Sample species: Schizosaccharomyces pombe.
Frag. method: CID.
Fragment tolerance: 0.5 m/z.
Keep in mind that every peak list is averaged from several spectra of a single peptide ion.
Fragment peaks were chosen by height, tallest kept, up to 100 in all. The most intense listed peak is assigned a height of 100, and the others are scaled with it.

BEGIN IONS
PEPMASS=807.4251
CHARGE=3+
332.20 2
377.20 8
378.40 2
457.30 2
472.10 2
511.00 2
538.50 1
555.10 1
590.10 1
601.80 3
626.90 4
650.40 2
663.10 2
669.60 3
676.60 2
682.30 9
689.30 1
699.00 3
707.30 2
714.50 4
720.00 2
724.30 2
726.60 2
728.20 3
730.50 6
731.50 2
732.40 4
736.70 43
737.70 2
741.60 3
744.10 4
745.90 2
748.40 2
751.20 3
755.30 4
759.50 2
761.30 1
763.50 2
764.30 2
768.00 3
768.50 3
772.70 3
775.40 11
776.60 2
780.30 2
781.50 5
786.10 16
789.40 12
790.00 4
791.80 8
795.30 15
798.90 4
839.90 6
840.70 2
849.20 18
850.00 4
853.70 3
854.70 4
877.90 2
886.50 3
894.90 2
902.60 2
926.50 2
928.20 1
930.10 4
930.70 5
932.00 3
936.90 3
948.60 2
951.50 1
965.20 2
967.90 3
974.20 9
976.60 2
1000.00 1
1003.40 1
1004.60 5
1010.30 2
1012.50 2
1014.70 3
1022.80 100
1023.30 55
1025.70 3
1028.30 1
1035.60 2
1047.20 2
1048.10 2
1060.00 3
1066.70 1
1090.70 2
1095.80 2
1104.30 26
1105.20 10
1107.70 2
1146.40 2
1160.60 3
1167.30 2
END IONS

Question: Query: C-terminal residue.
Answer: It is arginine (R).

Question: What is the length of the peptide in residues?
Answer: The peptide is 21 residues long.

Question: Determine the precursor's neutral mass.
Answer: 2419.253 Da, i.e. (m/z − 1.00728) × 3.

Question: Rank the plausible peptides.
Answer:
1. VNYPSYFSPASIDLLSHLLQR (99%)

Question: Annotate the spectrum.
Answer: 1022.80 [y18++]; 736.70 [y19+++]; 1104.30 [y19++]; 849.20 [y15++]; 775.40 [y14++]; 682.30 [y18+++]; 974.20 [y17++]; 377.20 [b3]; 930.70 [y16++]; 707.30 [b6-NH3]; 724.30 [b6]; 378.40 [b3 13C]

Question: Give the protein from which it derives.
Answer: cAMP-dependent protein kinase catalytic subunit (pka1, P40376), residues 414 to 434.